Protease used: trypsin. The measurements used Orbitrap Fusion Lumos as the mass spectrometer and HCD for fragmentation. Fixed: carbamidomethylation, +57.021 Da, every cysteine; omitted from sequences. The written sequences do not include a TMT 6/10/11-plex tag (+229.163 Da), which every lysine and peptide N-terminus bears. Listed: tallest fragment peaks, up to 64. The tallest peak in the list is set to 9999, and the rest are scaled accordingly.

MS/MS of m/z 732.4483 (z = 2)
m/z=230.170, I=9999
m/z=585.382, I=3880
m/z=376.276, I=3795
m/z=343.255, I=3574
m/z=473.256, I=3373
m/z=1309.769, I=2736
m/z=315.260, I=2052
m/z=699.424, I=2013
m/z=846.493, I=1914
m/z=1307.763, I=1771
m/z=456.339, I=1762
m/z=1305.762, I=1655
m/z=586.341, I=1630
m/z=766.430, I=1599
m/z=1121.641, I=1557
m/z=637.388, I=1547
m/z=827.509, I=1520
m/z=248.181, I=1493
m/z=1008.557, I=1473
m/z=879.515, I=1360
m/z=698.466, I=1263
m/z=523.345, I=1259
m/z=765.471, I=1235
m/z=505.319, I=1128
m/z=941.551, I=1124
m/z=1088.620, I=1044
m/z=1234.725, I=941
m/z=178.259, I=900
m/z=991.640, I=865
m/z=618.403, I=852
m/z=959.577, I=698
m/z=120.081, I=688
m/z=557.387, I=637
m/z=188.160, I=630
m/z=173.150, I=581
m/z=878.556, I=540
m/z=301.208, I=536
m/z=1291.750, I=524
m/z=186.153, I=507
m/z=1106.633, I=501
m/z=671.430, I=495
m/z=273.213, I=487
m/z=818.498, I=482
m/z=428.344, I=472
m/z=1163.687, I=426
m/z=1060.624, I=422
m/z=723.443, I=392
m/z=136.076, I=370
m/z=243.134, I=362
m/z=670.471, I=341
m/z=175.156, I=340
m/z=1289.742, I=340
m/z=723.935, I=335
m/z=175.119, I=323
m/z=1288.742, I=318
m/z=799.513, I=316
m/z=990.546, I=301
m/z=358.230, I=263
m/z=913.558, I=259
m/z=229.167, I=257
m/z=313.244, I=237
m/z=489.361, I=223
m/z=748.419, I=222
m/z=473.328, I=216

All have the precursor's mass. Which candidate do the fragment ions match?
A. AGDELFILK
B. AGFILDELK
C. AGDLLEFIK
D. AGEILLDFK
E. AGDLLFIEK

E
The b and y ions that match come to 8 for A, 8 for B, 12 for C, 7 for D and 15 for E.

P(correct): 99%
Peak labels: imm(F) = 120.081 | tag ion = 230.170 | a1+ = 273.213 | b1+ = 301.208 | b2+ = 358.230 | y1+ = 376.276 | b3+ = 473.256 | y2+ = 505.319 | b4+ = 586.341 | y3+ = 618.403 | a5+ = 671.430 | b5+ = 699.424 | p-H2O++ = 723.443 | p-NH3++ = 723.935 | y4+ = 765.471 | a6+ = 818.498 | b6+ = 846.493 | y5+ = 878.556 | b7+ = 959.577 | y6+ = 991.640 | a8+ = 1060.624 | b8+ = 1088.620 | y8+ = 1163.687
Probably mixed in: LIEIENFK/2 at m/z 732.45, with b2+ = 456.339 | y2+ = 523.345 | b3+ = 585.382 | y3+ = 637.388 | b4+ = 698.466 | y4+ = 766.430 | b5+ = 827.509 | y5+ = 879.515 | b6+ = 941.551 | y6+ = 1008.557 | y7+ = 1121.641